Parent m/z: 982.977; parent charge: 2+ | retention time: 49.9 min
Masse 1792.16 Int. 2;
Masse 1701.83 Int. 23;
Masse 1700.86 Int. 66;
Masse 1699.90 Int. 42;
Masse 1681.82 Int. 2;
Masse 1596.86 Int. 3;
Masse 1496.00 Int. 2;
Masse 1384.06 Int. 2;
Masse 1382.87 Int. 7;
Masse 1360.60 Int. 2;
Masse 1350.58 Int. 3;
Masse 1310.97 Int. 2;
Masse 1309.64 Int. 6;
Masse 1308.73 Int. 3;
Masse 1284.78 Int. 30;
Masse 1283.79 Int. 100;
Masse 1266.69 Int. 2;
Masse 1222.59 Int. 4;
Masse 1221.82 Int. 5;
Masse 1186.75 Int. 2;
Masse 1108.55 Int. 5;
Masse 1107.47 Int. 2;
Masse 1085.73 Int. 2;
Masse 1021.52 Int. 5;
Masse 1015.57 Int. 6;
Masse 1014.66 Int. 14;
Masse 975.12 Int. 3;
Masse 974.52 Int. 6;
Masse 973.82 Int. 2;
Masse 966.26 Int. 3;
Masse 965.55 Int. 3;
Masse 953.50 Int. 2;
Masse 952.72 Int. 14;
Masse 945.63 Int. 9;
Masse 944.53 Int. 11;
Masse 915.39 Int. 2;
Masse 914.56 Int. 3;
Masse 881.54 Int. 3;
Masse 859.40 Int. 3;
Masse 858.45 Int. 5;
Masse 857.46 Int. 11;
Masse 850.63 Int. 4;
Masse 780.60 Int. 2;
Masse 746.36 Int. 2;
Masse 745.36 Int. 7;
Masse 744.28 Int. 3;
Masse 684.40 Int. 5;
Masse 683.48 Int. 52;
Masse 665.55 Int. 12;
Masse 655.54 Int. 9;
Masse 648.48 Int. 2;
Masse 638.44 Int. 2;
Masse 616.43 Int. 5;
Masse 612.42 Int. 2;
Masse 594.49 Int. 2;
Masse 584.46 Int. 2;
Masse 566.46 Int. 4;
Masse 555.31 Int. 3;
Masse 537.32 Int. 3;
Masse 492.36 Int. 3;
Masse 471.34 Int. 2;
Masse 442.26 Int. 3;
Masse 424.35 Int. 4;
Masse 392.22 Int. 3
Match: HKPFFSNYSPQFYFR
Chance of being right: 0.99
Mods: none | Molecular formula: C97H125N23O22 | Calculated monoisotopic mass: 1963.9370 Da | Species: Cutibacterium granulosum | Neutral mass: 1963.939 Da
Labelled peaks: 1699.90 y13+ | 857.46 y6+ | 944.53 y7+ | 858.45 b7+ | 1108.55 b9+ | 1021.52 b8+ | 850.63 y13++ | 859.40 b7+ M+1 | 744.28 b6+ | 1308.73 y10+ | 492.36 b4-H2O+ | 914.56 y14++ | 1107.47 y8+ | 1681.82 y13-H2O+

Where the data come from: The sample was prepared from Cutibacterium granulosum DSM 20700. The protease used was trypsin. The instrument in this experiment was Orbitrap Fusion Lumos; ions were fragmented by CID. Fragments were measured at unit resolution, so match them within 0.5 m/z.